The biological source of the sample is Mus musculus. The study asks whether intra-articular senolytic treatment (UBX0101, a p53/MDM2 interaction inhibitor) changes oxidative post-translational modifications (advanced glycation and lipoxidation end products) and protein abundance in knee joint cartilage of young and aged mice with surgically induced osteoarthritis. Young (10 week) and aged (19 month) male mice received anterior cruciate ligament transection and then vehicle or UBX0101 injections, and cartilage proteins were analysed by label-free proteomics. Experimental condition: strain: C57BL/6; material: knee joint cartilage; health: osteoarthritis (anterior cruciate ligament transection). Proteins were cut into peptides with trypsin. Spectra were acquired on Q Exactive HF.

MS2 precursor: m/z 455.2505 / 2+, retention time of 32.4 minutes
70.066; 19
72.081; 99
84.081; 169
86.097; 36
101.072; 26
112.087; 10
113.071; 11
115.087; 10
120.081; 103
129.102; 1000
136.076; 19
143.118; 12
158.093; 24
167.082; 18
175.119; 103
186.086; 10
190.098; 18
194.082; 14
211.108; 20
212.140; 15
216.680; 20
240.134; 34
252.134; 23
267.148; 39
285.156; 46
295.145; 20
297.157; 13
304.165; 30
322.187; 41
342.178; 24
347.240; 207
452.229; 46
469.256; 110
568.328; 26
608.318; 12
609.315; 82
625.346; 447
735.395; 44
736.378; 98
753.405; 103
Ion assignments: y1 (175.12); y2 (322.19); y3 (469.26); y4 (568.33); y5 (625.35); y6 (753.41); b2 (285.16); b3 (342.18); y1-NH3 (158.09); y3-NH3 (452.23); y5-NH3 (608.32); y6-NH3 (736.38); b2-H2O (267.15); a1 (129.10); internal-QG (186.09); internal-FF (295.15); internal-GVF (304.17); imm(V) (72.08); imm(Q) (101.07); imm(R-NH3) (112.09); imm(F) (120.08)
Best candidate: [Carbamidomethyl]-VQGVFFR
Probability: 0.90
Other candidates: none
Elemental formula: C43H64N12O10; Monoisotopic mass: 908.4868 Da; Cleavages seen: 6 of 6; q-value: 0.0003; Protein: Acylphosphatase-1 (Acyp1, P56376)